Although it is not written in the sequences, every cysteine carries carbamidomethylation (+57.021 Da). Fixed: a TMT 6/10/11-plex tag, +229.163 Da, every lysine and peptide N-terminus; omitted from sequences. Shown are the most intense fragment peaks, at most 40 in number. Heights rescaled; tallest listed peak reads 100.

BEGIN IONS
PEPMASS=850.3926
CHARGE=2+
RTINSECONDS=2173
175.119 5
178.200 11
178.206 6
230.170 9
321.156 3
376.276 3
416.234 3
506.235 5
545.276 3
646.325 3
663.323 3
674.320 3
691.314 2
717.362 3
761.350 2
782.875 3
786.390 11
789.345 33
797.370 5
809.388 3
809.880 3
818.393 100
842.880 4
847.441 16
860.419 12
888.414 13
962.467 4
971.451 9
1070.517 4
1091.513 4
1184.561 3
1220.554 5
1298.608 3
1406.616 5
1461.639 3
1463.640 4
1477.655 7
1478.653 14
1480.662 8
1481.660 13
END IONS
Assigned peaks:
- precursor-64^2, 818.393
- b5, 789.345
- y7-64, 847.441
- b6, 888.414
- a6, 860.419
- tag ion, 230.170
- b7-64, 971.451
- y1, 175.119
- y10-64, 1220.554
- b8-64, 1070.517
- y8-64, 962.467
- y9-64, 1091.513
- b9-64, 1184.561
- b4, 674.320
- b3, 545.276
- y2-17, 321.156
- b10-64, 1298.608
- a4, 646.325
- b2, 416.234
- a5, 761.350
Suggested sequence: GEEEDVM(+15.99)VNNYR - secure, 99%
Mods: oxidation on M7; Elemental formula: C67[13C]4H111N18[15N]O27S; Intensity explained: 67%; Backbone bonds with an ion: 6 of 11; From protein: Carbonic anhydrase 5A, mitochondrial (Ca5a, P23589); Location: 265-276; Residues the ladder does not order: G1-E2, M7-Y11

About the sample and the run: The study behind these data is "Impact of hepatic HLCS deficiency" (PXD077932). The material is from Mus musculus. The sample: run type: fraction series; material: liver; genotype: Hlcs floxed; time: 24 h fasted; tmt mix: eGFP-injected control and iCre-injected Hlcs liver knockout; fraction: 23. The digestion used trypsin. Mass spectrometer Orbitrap Fusion Lumos, fragmentation HCD.